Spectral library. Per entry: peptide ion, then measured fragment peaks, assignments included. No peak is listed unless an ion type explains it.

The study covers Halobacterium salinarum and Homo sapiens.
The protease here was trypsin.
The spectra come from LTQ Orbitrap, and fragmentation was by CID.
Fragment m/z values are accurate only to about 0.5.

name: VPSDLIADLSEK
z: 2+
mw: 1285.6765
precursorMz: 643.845
mzs: [1090.5, 888.3, 811.2, 775.3, 696.3, 662.2, 625.2, 594.6, 591.2, 512.2, 484.1, 476.2, 458.1, 399.1, 381.1, 363.1, 276.1, 196.9]
intensities: [10, 9, 12, 22, 5, 41, 15, 100, 16, 15, 4, 38, 4, 8, 3, 12, 3, 4]
ann: ["y10", "y8", "b8", "y7", "b7", "y6", "b6", "y11++", "y5", "b5", "a5", "y4", "y4-H2O", "b4", "b4-H2O", "y3", "y2", "b2"]
How sure: 99%

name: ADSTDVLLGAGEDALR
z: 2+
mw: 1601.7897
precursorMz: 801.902
mzs: [1428.3, 1410.5, 1244.3, 1129.3, 1113.4, 1014.4, 1000.3, 982.3, 943.3, 925.3, 901.4, 872.3, 854.3, 815.2, 789.2, 788.3, 770.3, 731.3, 702.0, 699.9, 684.2, 661.3, 660.3, 603.3, 589.1, 571.0, 474.1, 359.2]
intensities: [10, 2, 4, 7, 5, 27, 6, 2, 26, 9, 29, 11, 4, 13, 3, 100, 5, 18, 26, 8, 5, 2, 48, 8, 7, 4, 6, 2]
ann: ["b15", "b15-H2O", "b13", "b12", "y11", "y10", "b11", "b11-H2O", "b10", "b10-H2O", "y9", "b9", "b9-H2O", "b8", "y8 iso1", "y8", "y8-H2O", "y7", "b7", "y14-H2O++", "b7-H2O", "y6 iso1", "y6", "y5", "b6", "b6-H2O", "y4", "y3"]
How sure: 99%